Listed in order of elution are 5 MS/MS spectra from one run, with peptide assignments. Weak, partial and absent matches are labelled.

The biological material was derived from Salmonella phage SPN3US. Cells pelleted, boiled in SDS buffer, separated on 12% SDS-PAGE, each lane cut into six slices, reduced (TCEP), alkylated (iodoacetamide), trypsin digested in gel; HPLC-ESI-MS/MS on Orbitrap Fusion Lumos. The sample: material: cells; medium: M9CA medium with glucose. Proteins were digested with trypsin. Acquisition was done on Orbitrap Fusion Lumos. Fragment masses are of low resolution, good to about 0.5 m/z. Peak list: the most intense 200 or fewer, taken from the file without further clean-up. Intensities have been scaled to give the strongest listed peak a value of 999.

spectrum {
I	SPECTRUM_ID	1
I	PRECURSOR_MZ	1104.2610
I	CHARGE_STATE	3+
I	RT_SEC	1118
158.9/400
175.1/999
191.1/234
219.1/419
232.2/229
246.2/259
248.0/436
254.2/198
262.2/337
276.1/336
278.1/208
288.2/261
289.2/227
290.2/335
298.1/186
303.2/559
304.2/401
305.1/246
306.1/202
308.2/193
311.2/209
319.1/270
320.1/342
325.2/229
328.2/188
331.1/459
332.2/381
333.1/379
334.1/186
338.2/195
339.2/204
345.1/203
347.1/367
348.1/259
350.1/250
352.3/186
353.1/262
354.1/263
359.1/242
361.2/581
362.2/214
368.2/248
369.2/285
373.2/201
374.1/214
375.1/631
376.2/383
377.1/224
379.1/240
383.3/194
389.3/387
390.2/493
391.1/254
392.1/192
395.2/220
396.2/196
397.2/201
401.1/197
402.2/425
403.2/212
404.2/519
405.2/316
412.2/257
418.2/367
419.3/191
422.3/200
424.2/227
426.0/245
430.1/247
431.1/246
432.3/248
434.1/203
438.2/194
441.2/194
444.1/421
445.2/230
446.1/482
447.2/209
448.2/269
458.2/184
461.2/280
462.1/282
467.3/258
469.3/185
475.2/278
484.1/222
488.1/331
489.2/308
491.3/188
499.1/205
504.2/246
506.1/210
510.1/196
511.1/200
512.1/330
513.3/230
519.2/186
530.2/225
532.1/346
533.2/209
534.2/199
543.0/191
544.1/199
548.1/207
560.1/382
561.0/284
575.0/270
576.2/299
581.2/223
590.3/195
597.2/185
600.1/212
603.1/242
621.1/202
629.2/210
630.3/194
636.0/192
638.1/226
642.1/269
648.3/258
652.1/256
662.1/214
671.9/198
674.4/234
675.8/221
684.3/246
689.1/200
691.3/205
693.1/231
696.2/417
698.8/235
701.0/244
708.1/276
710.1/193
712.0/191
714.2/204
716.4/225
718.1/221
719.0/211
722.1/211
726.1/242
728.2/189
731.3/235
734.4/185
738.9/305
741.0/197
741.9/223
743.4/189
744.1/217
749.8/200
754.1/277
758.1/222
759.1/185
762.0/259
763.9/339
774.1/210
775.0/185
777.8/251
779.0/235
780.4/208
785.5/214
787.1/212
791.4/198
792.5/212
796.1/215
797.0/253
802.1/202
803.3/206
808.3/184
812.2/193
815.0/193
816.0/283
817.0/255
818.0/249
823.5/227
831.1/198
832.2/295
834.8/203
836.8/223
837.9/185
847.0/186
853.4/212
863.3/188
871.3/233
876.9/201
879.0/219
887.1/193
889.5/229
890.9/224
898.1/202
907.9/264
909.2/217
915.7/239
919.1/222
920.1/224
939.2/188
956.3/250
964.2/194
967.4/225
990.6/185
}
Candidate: VHLFSATLRDNLLLAAPNASDEALSDMLRR via the M+1 peak
How sure: 75%
Other candidates: something unlisted 25%
Observed mass: 3309.761 Da (M+1 peak)
Identified fragments: 175.1 = y1, 331.1 = y2, 350.1 = b3, 389.3 = y6²⁺, 444.1 = y3

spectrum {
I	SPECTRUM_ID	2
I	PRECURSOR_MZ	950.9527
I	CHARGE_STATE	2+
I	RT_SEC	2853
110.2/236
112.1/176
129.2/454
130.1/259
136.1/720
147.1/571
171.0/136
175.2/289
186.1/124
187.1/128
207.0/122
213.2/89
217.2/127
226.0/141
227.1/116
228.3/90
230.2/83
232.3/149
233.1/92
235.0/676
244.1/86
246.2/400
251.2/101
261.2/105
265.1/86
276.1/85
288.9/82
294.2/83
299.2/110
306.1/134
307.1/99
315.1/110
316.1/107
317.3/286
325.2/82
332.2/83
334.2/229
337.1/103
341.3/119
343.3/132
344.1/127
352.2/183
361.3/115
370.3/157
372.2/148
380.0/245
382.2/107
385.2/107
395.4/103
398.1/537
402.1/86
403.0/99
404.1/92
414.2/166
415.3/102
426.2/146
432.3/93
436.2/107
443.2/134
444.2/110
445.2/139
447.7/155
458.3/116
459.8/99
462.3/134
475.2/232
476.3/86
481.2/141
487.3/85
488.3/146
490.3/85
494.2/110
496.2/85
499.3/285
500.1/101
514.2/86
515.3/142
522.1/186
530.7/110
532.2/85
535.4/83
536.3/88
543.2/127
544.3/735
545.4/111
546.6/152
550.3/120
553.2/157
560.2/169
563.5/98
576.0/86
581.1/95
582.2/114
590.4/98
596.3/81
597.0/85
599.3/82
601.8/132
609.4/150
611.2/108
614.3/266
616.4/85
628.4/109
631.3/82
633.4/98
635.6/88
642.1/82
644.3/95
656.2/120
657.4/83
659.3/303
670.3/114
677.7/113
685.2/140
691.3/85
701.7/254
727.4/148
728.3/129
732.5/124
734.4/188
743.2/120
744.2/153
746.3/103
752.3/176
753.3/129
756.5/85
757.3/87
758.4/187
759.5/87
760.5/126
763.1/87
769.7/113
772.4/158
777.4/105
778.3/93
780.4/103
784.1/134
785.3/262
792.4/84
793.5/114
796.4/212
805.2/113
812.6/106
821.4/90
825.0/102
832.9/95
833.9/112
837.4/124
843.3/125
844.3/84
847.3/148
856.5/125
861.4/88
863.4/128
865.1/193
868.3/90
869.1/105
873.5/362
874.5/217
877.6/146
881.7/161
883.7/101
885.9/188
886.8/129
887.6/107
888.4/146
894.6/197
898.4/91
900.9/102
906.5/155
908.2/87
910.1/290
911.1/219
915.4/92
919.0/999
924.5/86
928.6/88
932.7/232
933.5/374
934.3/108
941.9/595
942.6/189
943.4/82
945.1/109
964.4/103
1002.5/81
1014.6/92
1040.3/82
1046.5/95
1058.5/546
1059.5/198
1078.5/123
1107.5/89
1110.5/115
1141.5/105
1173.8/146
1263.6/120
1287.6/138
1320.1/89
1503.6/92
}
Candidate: M[+15.9949]SYTDNN[+0.9840]GKTIDGGLAVK
How sure: 98%
Theoretical neutral mass: 1899.8884 Da
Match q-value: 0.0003
Observed mass: 1899.891 Da
Identified fragments: 129.2 = y1-H2O, 136.1 = imm Y, 147.1 = y1, 207.0 = a2, 235.0 = b2, 246.2 = y2, 317.3 = y3, 398.1 = b3, 481.2 = b4-H2O, 487.3 = y5, 499.3 = b4, 500.1 = b4 isotope, 544.3 = y6, 545.4 = y6 isotope, 614.3 = b5, 659.3 = y7, 772.4 = y8, 843.3 = b7, 844.3 = b7 isotope, 873.5 = y9, 874.5 = y9 isotope, 941.9 = prec-H2O²⁺, 1058.5 = y11, 1059.5 = y11 isotope, 1173.8 = y12, 1287.6 = y13

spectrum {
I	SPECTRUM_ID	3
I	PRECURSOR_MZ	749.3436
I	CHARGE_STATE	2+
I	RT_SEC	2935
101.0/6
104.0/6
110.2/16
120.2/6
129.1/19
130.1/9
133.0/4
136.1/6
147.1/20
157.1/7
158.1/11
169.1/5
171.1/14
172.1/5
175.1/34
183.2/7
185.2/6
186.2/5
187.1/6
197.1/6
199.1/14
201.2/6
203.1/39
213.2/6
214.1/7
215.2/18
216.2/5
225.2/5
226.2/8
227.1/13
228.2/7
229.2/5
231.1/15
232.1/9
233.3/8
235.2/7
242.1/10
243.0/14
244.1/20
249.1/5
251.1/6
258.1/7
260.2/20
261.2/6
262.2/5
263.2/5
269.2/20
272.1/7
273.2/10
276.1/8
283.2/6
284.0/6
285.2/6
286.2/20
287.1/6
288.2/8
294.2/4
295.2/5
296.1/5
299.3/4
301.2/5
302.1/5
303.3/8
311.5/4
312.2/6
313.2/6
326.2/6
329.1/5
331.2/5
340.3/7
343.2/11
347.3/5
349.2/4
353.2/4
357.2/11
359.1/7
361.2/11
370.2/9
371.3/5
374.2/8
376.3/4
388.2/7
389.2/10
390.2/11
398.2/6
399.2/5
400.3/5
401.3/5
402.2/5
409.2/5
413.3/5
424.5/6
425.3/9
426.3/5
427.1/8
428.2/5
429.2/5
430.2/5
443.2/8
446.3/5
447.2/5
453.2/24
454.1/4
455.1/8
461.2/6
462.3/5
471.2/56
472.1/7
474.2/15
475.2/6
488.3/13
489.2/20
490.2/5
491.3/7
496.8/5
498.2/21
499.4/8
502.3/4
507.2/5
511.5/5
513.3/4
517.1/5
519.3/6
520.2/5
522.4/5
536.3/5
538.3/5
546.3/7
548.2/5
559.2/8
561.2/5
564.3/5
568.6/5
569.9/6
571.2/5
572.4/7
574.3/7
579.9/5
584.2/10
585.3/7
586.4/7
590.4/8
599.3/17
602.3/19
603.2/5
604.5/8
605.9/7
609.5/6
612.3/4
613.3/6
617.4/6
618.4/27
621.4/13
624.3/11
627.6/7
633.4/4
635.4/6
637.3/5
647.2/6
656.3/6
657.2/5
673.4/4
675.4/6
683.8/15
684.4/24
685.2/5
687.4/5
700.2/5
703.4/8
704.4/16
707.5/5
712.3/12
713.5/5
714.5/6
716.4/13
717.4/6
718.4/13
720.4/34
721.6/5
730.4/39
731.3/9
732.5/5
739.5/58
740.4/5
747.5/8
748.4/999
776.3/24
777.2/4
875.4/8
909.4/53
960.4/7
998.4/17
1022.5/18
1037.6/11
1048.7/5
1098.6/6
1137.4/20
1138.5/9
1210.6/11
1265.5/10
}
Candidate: MVQDIC[+57.0215]FNNAQR via the M+2 peak
How sure: 99%
Theoretical neutral mass: 1494.6708 Da
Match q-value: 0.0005
Observed mass: 1496.673 Da (M+2 peak)
Identified fragments: 157.1 = y1-H2O, 158.1 = y1-NH3, 175.1 = y1, 203.1 = a2, 231.1 = b2, 286.2 = y2-NH3, 331.2 = a3, 357.2 = y3-NH3, 359.1 = b3, 374.2 = y3, 471.2 = y4-NH3, 472.1 = y4-NH3 isotope, 474.2 = b4, 475.2 = b4 isotope, 488.3 = y4, 602.3 = y5, 603.2 = y5 isotope, 633.4 = y10²⁺, 739.5 = prec-H2O²⁺, 909.4 = y7, 1022.5 = y8, 1137.4 = y9, 1138.5 = y9 isotope, 1265.5 = y10

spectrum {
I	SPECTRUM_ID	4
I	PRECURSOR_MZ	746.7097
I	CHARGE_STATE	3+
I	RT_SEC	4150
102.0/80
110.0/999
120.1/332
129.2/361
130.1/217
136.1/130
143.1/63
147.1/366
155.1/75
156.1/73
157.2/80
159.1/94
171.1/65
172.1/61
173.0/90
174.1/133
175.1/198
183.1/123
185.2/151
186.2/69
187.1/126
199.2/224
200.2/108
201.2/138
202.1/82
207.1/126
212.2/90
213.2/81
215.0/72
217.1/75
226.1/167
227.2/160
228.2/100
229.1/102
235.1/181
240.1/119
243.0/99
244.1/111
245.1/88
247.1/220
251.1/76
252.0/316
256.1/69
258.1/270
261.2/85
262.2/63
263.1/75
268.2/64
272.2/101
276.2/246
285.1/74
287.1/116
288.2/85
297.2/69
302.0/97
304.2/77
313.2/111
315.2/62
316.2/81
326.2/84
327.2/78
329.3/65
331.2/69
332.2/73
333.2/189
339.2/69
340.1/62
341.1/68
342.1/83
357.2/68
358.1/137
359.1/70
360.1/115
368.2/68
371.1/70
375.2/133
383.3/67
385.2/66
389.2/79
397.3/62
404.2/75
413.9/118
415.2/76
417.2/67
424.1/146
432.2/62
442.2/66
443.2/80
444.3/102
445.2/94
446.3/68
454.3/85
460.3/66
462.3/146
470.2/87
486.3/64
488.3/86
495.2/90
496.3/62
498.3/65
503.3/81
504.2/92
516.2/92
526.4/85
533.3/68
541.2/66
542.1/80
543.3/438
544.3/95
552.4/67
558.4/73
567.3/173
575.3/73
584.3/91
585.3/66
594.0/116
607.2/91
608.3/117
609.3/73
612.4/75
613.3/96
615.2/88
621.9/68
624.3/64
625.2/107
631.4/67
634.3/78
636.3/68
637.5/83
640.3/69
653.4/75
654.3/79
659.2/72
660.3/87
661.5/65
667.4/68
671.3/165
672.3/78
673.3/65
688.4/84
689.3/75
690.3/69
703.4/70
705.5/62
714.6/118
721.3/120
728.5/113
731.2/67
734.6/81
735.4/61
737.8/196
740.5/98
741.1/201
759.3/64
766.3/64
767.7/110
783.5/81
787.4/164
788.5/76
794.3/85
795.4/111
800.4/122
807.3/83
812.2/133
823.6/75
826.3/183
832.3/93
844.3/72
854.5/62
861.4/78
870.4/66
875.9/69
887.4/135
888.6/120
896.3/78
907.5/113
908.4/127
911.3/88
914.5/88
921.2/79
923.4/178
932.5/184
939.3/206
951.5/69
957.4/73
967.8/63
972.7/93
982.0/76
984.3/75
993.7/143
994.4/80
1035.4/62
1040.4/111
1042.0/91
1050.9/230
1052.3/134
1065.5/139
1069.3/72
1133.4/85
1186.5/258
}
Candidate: HNGDALW[+31.9898]LIPNRDELSVEK
How sure: 90%
Theoretical neutral mass: 2237.1077 Da
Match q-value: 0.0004
Protein match: Uncharacterized protein (SPN3US_0181, G5DES4)
Organism: Salmonella phage
Observed mass: 2237.107 Da
Identified fragments: 110.0 = imm H, 147.1 = y1, 252.0 = b2, 258.1 = y2-H2O, 276.2 = y2, 357.2 = y3-H2O, 375.2 = y3, 424.1 = b4, 462.3 = y4, 470.2 = b8²⁺, 495.2 = b5, 594.0 = y10²⁺, 608.3 = b6, 826.3 = b7, 832.3 = b14²⁺, 932.5 = b16²⁺, 939.3 = b8, 982.0 = b17²⁺, 1050.9 = y18²⁺, 1186.5 = y10

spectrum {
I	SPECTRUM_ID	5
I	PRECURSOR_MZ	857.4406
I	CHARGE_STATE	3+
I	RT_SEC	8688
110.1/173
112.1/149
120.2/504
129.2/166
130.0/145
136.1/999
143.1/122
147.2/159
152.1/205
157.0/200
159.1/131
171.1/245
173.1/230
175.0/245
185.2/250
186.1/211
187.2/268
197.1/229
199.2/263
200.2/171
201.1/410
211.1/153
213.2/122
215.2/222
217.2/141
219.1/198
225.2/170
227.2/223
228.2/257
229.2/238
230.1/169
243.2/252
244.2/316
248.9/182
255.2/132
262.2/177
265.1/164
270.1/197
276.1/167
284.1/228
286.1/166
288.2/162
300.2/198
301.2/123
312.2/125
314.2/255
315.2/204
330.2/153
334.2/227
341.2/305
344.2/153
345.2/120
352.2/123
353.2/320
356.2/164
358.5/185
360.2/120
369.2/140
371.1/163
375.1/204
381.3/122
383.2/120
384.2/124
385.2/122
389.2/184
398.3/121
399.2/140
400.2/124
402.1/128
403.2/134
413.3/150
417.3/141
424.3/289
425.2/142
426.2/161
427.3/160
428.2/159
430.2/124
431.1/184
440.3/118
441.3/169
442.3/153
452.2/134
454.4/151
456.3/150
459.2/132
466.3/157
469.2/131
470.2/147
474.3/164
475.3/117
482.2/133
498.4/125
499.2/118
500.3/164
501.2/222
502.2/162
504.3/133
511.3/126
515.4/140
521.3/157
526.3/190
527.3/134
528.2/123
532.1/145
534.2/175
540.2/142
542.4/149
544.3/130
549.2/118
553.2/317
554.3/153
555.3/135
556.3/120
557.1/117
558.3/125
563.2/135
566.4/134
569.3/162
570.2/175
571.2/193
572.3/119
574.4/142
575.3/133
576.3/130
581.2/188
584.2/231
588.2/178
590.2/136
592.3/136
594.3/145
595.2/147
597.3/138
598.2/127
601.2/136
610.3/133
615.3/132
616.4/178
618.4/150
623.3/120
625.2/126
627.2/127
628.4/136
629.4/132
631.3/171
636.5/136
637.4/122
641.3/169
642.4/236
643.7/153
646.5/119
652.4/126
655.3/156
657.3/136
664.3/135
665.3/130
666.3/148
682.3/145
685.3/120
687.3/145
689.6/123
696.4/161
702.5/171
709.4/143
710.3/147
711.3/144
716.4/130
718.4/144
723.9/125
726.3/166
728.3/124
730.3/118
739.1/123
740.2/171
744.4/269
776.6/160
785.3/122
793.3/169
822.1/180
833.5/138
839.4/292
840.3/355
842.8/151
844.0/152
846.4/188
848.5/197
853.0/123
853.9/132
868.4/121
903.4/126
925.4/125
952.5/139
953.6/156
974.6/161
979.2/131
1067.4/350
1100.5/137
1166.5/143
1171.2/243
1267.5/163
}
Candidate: WLRDATPVAGEIDITSGAIDAIER via the M+1 peak
How sure: 40%
Other candidates: something unlisted 60%
Observed mass: 2569.300 Da (M+1 peak)
Identified fragments: 175.0 = y1, 300.2 = b2, 417.3 = y3, 553.2 = b4-H2O, 554.3 = b4-H2O isotope, 571.2 = b4, 716.4 = y6, 840.3 = b7, 1067.4 = b10